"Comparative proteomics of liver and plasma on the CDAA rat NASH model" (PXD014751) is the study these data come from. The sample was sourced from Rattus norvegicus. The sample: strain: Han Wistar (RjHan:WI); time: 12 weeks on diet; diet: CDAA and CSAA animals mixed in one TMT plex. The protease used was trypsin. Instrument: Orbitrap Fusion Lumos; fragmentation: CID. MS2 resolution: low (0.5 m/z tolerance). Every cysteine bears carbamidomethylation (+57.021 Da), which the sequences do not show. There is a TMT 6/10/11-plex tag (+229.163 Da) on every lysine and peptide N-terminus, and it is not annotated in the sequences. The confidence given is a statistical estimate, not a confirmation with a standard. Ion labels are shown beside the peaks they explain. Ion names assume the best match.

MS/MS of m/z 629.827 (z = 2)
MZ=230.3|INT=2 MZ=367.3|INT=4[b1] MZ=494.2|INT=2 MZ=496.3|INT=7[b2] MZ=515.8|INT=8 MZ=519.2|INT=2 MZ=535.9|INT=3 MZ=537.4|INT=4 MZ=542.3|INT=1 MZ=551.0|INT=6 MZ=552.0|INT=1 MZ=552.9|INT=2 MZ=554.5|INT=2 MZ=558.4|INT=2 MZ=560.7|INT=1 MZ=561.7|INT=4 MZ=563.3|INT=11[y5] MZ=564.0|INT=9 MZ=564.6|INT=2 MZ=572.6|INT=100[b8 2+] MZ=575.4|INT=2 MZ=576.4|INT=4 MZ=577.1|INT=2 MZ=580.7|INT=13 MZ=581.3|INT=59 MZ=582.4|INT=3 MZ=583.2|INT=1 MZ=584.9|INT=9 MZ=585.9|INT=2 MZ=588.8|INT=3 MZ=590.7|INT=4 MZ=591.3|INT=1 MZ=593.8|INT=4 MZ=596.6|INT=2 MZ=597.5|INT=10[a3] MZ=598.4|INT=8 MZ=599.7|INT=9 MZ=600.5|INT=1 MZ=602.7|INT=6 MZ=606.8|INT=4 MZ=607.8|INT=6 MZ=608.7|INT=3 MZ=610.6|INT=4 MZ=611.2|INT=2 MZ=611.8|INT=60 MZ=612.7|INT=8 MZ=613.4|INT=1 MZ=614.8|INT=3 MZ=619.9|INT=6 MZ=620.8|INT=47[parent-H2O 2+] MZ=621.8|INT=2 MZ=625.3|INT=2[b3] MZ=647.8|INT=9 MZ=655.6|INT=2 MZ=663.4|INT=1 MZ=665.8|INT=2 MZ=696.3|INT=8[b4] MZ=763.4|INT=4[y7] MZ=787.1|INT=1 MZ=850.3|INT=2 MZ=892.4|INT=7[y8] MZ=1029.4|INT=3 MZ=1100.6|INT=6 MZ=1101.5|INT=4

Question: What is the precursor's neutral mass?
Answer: 1257.639 Da, i.e. (m/z − 1.00728) × 2.

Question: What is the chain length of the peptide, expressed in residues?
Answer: Number of residues: 9.

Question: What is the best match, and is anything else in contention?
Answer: HEEAPGHRP
Confidence in the match: 99%
Alternative assignments: none

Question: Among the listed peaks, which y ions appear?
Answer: y5, y7 and y8.

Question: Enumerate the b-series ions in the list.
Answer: b1, b2, b3, b4 and b8.

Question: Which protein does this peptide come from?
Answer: Cysteine and glycine-rich protein 1 (Csrp1, P47875), residues 92 to 100.